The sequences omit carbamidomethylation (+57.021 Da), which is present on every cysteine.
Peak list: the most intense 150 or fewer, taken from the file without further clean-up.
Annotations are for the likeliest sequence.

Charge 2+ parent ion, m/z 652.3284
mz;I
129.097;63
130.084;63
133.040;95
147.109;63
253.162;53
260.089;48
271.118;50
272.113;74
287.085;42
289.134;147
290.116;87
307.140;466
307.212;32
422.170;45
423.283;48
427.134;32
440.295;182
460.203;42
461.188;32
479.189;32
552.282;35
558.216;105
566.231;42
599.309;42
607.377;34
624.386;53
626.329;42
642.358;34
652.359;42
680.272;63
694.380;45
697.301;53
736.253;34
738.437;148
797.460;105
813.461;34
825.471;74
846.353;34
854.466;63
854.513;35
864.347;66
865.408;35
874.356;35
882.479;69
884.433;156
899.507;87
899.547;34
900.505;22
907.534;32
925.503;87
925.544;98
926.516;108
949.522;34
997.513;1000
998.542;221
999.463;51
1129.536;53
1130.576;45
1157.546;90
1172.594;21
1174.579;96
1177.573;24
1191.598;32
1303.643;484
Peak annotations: 307.140 y2 +CK, 422.170 y3 +D, 479.189 y4 +G, 566.231 y5 +S, 680.272 y7 +GG, 864.347 y9 +PS, 440.295 b4, 624.386 b6 +PS, 738.437 b8 +GG, 825.471 b9 +S, 882.479 b10 +G, 997.513 b11 +D, 1157.546 b12 +C, 130.084 y1-NH3, 289.134 y2-H2O, 290.116 y2-NH3, 461.188 y4-H2O, 846.353 y9-H2O, 1303.643 parent, 260.089 int SGD
ID: LGIRPSGGSGDCK
Confidence: 0.99
Mods: only the fixed ones | Calculated monoisotopic mass: 1302.6350 Da | Precursor mass error: +5.5 ppm | Intensity explained: 56% | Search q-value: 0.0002

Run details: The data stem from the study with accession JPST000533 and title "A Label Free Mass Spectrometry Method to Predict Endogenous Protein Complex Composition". Species sampled: Arabidopsis thaliana. Protein correlation profiling of native soluble leaf extracts from Arabidopsis to predict the composition of endogenous protein complexes. RuBisCO-depleted cytosol-enriched extracts from two biological replicates were separated by size exclusion and ion exchange chromatography, and each fraction was analysed by label-free LC-MS/MS; elution profiles were clustered to predict complexes. For digestion, trypsin was used.